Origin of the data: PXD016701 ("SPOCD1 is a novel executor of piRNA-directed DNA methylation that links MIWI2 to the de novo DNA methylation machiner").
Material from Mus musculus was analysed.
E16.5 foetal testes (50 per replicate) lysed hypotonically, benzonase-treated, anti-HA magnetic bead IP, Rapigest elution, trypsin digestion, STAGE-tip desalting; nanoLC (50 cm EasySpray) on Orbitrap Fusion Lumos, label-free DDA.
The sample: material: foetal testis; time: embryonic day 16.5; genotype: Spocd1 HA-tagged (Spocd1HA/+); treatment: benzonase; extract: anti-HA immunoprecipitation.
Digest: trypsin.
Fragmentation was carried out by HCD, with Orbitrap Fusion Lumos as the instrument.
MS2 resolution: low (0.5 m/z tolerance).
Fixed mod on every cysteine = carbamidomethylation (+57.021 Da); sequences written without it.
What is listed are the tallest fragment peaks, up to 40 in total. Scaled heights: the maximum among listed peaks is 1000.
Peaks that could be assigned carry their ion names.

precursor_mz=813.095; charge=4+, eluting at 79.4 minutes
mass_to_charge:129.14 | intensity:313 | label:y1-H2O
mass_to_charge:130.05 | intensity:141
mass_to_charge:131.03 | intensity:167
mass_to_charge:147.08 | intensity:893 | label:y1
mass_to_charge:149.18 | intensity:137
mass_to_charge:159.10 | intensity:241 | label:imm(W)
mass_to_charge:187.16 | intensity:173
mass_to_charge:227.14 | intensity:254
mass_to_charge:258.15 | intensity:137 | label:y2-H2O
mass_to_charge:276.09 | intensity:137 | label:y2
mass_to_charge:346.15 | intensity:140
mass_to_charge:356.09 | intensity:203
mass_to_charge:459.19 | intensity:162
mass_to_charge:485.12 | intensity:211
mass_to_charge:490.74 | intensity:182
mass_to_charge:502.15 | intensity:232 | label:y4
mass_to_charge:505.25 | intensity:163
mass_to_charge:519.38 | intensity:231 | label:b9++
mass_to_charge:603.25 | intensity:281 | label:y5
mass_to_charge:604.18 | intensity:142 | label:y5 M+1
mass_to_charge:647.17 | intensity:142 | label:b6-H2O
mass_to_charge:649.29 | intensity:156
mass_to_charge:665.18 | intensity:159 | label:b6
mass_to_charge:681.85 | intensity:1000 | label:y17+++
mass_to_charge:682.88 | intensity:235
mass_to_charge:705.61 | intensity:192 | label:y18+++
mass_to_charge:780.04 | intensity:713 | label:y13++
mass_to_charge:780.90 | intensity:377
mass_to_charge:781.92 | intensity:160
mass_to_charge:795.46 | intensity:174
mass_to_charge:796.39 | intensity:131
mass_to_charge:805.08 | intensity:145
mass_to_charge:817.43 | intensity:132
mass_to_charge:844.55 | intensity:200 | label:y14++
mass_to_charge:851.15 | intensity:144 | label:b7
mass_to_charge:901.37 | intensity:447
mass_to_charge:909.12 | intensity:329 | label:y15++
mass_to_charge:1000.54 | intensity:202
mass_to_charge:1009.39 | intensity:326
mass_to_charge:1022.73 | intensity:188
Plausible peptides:
- CSDSQSWEGVAPEEEPCAENRLDTPEEK [fairly confident]
Elemental formula: C132H201N37O55S2; Calculated monoisotopic mass: 3248.3510 Da; Bond coverage: 12 of 27; Precursor neutral mass: 3248.351 Da